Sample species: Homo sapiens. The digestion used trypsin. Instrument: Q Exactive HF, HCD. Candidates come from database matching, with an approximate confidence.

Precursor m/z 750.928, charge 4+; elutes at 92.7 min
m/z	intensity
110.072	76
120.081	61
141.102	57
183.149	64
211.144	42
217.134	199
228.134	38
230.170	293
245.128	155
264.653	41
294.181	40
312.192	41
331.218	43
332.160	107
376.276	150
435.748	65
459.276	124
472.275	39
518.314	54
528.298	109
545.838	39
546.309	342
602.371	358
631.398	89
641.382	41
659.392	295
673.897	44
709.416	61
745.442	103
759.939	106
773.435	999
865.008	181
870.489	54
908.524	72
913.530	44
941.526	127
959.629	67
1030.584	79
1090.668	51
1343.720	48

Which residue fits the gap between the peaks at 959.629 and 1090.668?
Gap: 131.039 | Match: methionine (M) | Residue mass: 131.040

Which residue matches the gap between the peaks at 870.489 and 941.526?
Gap 71.037: alanine (A), residue mass 71.037.

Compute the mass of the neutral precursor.
Applying (m/z − 1.00728) × 4 yields 2999.683 Da.

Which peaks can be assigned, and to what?
* 120.081 = imm. F
* 183.149 = int. PL-CO
* 211.144 = int. PL
* 217.134 = int. PF-CO
* 228.134 = int. LN
* 230.170 = intact tag
* 245.128 = int. PF
* 294.181 = int. PLT-H2O
* 312.192 = int. PLT
* 331.218 = b1
* 332.160 = int. PFS
* 376.276 = y1
* 459.276 = b2
* 518.314 = a3
* 528.298 = b3-H2O
* 545.838 = y5^2
* 546.309 = b3
* 602.371 = y3
* 631.398 = a4
* 641.382 = b4-H2O
* 659.392 = b4
* 673.897 = y7^2
* 709.416 = y8^2
* 745.442 = a5
* 759.939 = y9^2
* 773.435 = b5
* 865.008 = y11^2
* 870.489 = b6
* 908.524 = y12^2
* 913.530 = a7
* 941.526 = b7
* 959.629 = y4
* 1030.584 = y14^2
* 1090.668 = y5

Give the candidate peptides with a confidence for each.
1. [TMT6plex]-TQSLNPAPFSPLTAQQMK[TMT6plex]PEK[TMT6plex]: 99%